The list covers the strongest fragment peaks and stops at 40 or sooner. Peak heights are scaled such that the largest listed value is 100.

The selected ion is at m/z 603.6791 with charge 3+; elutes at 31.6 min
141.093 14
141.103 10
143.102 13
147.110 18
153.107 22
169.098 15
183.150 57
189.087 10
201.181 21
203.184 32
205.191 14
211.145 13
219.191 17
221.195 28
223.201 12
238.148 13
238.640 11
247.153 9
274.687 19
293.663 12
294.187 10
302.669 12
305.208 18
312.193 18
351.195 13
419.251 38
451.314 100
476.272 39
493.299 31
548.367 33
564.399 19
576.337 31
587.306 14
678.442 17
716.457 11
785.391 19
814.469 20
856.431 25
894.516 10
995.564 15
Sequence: [+304.2054]-NGQPITSENIK[+304.2054]
Posterior probability: 99%
PTMs: an iTRAQ 8-plex tag on the N-terminus and an iTRAQ 8-plex tag on K11
Theoretical neutral mass: 1808.0253 Da
Precursor mass error: -5.4 ppm
Intensity explained: 38%
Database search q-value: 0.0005
Order not fixed by the main ion series: Q3-I5, S7-E8
What each peak is:
int(PIT): 312.193
b1: 419.251
y1: 451.314
b2: 476.272
y2: 564.399
a3: 576.337
b3-NH3: 587.306
y3: 678.442
b5: 814.469
y5: 894.516
y6: 995.564

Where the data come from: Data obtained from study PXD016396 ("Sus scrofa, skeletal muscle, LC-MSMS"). The sample was prepared from Sus scrofa domesticus. Proteins were subjected to digestion with trypsin. Fragmentation by HCD; spectra measured on Orbitrap Fusion.